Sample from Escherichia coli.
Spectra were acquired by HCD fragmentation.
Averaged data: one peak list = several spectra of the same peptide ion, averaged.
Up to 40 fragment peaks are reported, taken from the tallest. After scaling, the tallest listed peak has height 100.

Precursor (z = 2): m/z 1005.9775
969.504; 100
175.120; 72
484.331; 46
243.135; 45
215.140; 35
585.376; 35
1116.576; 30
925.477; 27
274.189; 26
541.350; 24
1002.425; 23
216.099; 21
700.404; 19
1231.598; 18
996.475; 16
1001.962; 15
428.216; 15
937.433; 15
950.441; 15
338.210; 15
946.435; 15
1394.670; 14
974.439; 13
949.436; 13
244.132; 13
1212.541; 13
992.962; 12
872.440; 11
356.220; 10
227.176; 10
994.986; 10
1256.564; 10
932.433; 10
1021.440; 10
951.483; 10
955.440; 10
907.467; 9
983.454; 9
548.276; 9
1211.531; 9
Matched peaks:
mz,ion
175.12,y1
274.19,y2
484.33,y4
585.38,y5
700.40,y6
969.50,y9
1116.58,y10
1231.60,y11
1394.67,y12
428.22,y8-NH3²⁺
216.10,internal SQ
227.18,internal LL
Candidate peptides:
1) [Methylthio]-ELLSQYDFPGDDTPIVR	99%
Mods: methylthio (MMTS) blocking on the N-terminus
Elemental formula: C89H135N21O30S
Calculated mass: 2009.9404 Da
Intensity explained: 49%
Bond coverage: 9 of 16
Order not fixed by the main ion series: E1-Q5, P9-D11, P14-I15